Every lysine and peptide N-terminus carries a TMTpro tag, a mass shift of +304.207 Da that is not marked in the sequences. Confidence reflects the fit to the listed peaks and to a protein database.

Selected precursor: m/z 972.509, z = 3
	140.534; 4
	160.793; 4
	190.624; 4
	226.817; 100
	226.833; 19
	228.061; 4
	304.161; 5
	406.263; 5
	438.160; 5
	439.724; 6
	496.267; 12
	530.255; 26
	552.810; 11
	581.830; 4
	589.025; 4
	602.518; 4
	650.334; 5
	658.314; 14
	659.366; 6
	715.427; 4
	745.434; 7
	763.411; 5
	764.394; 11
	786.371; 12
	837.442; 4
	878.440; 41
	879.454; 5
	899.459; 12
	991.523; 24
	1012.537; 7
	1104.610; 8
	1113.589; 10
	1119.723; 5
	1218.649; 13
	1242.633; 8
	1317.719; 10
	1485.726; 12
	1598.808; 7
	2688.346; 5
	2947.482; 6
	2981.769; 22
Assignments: 304.161 is y2, 530.255 is y4, 658.314 is y5, 786.371 is y6, 899.459 is y7, 1012.537 is y8, 1113.589 is y9, 1242.633 is y10, 1485.726 is y12, 1598.808 is y13, 406.263 is b1, 650.334 is b3, 763.411 is b4, 878.440 is b5, 991.523 is b6, 1104.610 is b7, 1218.649 is b8, 1317.719 is b9
Plausible peptides:
1. TEDIDLINVINEETLLQQPEER | 99%
Mods: only the fixed ones
Monoisotopic mass: 2914.5096 Da
Bonds covered: 17 of 21
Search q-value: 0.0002
Order not fixed by the main ion series: E2-D3, N11-E12, P19-E20, E21-R22

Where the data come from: Proteolysis was carried out with trypsin. Acquired on Orbitrap Fusion Lumos.